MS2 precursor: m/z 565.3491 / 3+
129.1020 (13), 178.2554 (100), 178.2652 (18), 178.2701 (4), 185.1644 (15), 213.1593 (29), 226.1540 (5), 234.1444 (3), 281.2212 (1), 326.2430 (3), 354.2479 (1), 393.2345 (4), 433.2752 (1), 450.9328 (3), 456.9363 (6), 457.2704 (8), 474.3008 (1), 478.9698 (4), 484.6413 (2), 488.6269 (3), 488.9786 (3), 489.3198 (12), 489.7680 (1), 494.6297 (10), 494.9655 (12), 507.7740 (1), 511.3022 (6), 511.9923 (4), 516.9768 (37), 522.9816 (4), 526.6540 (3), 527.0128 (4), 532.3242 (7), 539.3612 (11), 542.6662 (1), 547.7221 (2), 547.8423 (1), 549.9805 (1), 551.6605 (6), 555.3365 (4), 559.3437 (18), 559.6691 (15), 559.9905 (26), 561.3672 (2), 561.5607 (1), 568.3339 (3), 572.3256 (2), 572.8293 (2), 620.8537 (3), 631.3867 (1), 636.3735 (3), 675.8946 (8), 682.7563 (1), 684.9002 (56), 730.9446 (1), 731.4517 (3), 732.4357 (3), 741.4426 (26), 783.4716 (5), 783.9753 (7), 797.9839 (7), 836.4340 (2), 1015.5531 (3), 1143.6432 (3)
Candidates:
* VLLPKKTESHKAKSK (99%)
PTMs: none
Elemental formula: C76H136N22O21
Calculated mass: 1693.0250 Da
Bond coverage: 10 of 14
Protein: Histone H2A type 2-C (H2AC20, Q16777)
Residues: 115-129
Observed mass: 1693.025 Da
Fragment annotation: y_12++ at 684.9002, b_2 at 213.1593, y_13++ at 741.4426, p-H2O+++ at 559.3437, p-NH3+++ at 559.6691, a_2 at 185.1644, y_1-H2O at 129.1020, y_13+++ M+1 at 494.9655, y_13+++ at 494.6297, y_12-H2O++ at 675.8946, y_12+++ M+1 at 457.2704, y_14++ at 797.9839, y_14+++ at 532.3242, y_12+++ at 456.9363, y_7++ at 393.2345, b_3 at 326.2430, y_13-H2O++ at 732.4357, y_11++ at 636.3735, y_10 at 1143.6432, y_9 at 1015.5531, y_2 at 234.1444, y_5 at 561.3672, y_10++ M+1 at 572.8293, y_10++ at 572.3256, b_11++ at 631.3867, internal-PKK at 354.2479, b_13++ at 730.9446, y_4 at 433.2752

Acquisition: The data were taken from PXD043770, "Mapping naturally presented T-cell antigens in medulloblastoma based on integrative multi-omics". The specimen is from Homo sapiens. Sample conditions: material: brain tumor tissue; clinical group: medulloblastoma; extract: HLA class II immunoprecipitation (Tü39 and L243). Prep note: protease digestion skipped. Instrument and fragmentation method: Orbitrap Fusion Lumos, HCD.